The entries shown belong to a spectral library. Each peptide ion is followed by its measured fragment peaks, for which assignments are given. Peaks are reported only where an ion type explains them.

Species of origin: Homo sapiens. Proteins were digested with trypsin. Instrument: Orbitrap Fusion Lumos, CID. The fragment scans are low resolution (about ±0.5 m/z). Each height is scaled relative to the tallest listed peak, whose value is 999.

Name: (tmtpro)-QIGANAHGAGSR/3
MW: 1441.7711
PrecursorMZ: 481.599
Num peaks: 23
175.01 28 y1
292.73 180 y6²⁺
319.15 38 y3
372.20 45 y4-H2O
390.13 91 y4
430.19 278 b6²⁺ or y5-NH3
433.36 117 b1
434.16 25 b1 13C
447.18 491 y5
448.12 105 y5 13C
449.40 85 y10²⁺
475.89 999 prec-H2O³⁺
499.01 297 b7²⁺
546.40 85 b2
562.79 104 b9²⁺
584.28 217 y6
603.36 111 b3
655.39 48 y7
674.43 95 b4
788.37 52 b5
859.46 170 b6
860.33 43 b6 13C
897.44 25 y10
ID confidence: firm

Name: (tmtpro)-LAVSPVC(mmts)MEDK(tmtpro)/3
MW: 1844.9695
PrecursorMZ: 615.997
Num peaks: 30
386.89 115 b5²⁺
413.83 119 y4²⁺
418.32 108 b1
434.24 97 y1-NH3
436.46 236 b6²⁺
451.32 527 y1
452.31 148 y1 13C
488.46 368 y5²⁺
510.76 466 b7²⁺
548.34 62 y2-H2O
566.37 999 y2
567.34 310 y2 13C
576.62 553 b8²⁺
586.56 274 y7²⁺
588.39 460 b3
589.33 152 b3 13C
641.10 639 b9²⁺
657.39 66 b4-H2O
675.44 376 b4
676.36 188 b4 13C
695.36 356 y3
696.37 155 y3 13C
698.55 114 b10²⁺
826.47 77 y4
871.53 297 b6
872.53 197 b6 13C
975.39 70 y5
976.31 51 y5 13C
1020.51 199 b7
1021.60 118 b7 13C
ID confidence: firm

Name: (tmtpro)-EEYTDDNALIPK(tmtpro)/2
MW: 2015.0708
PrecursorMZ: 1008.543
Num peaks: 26
451.33 68 y1
530.39 20 y2-H2O
548.39 839 y2
549.34 93 y2 13C
563.28 33 b2
661.46 87 y3
726.34 29 b3
774.49 28 y4
827.37 24 b4
942.40 105 b5
943.43 22 b5 13C
959.56 84 y6
960.58 16 y6 13C
999.75 72 prec-H2O²⁺
1057.42 149 b6
1058.34 27 b6 13C
1074.63 46 y7
1171.48 37 b7
1242.51 78 b8
1243.42 17 b8 13C
1355.60 294 b9
1356.62 93 b9 13C
1440.68 22 a10
1468.71 999 b10
1469.67 271 b10 13C
1582.83 21 y11
ID confidence: firm

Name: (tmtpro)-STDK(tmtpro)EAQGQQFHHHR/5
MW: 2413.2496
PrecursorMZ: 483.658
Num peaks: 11
392.27 144 b1
416.09 255 y10³⁺
493.05 119 b2
520.93 320 b4²⁺
523.92 596 y8²⁺
585.45 580 b5²⁺
588.00 999 y9²⁺
608.28 70 b3
609.23 17 b3 13C
620.90 85 b6²⁺
623.53 381 y10²⁺
ID confidence: firm